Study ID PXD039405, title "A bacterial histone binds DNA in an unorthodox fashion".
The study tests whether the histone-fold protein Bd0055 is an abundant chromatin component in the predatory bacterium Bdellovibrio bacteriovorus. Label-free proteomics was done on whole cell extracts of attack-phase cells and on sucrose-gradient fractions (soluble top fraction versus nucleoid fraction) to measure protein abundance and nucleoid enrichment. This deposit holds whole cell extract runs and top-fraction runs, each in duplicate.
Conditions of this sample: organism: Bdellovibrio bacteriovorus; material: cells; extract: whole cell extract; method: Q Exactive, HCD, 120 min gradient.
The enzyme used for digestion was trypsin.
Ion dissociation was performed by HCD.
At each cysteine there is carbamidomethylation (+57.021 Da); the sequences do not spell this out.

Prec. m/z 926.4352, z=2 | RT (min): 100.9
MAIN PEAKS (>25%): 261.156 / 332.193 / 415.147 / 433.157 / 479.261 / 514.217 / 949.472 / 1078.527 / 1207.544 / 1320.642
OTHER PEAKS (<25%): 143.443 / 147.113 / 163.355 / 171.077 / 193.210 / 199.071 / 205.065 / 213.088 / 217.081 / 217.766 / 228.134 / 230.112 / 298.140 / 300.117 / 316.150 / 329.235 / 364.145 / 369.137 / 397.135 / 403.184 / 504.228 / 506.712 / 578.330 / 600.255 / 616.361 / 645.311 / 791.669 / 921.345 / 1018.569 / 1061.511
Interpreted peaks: 147.113: y1 | 261.156: y2 | 332.193: y3 | 479.261: y4 | 578.330: y5 | 949.472: y8 | 1078.527: y9 | 1320.642: y11 | 217.081: b2 | 433.157: b4 | 645.311: b6 | 199.071: b2-H2O | 300.117: b3-H2O | 415.147: b4-H2O | 514.217: b5-H2O | 228.134: QV internal | 298.140: TDV-H2O internal | 316.150: TDV internal | 403.184: STDV internal
Best hit: ESTDVLEEQDQVFANK
Estimated probability: 99%
Modifications: none | Theoretical neutral mass: 1850.8534 Da | Precursor mass error: +1.3 ppm | Share of listed intensity explained: 64% | Bonds covered: 11 of 15 | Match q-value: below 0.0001 | Source protein: Cell wall-binding protein associated metalloendopeptidase (B9G79_16305, A0A1Z3NC44) | Protein positions: 134-149 | Species: Bdellovibrio bacteriovorus | Precursor neutral mass: 1850.856 Da